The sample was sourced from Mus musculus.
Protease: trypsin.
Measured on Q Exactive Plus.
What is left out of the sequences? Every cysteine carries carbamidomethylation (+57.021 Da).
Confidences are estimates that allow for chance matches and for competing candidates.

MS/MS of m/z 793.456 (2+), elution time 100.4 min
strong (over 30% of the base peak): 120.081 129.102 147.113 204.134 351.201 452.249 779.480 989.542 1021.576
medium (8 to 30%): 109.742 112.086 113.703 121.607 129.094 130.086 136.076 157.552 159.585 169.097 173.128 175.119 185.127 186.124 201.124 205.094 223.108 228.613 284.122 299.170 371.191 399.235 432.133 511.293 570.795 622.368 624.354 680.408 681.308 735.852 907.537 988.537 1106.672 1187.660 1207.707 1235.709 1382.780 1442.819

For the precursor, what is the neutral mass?
1584.897 Da, i.e. (m/z − 1.00728) × 2.

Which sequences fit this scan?
LERPAIVQNITFGK - 99%

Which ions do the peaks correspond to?
147.113 [y1], 204.134 [y2], 351.201 [y3], 452.249 [y4], 399.235 [b3], 680.408 [b6], 779.480 [b7], 907.537 [b8], 1021.576 [b9], 511.293 [b9^2+], 1235.709 [b11], 1382.780 [b12], 129.102 [y1-18], 130.086 [y1-17], 186.124 [y2-18], 1207.707 [a11], 169.097 [internal-PA], 185.127 [internal-AI], 112.086 [Imm-R-17], 120.081 [Imm-F]

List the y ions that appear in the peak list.
y1, y2, y3 and y4.

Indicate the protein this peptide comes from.
Muskelin (Mkln1, O89050), residues 62 to 75.

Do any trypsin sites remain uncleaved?
Zero.

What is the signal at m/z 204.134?
The ion y2 accounts for m/z 204.134: the last 2 residues (GK), charge 1+.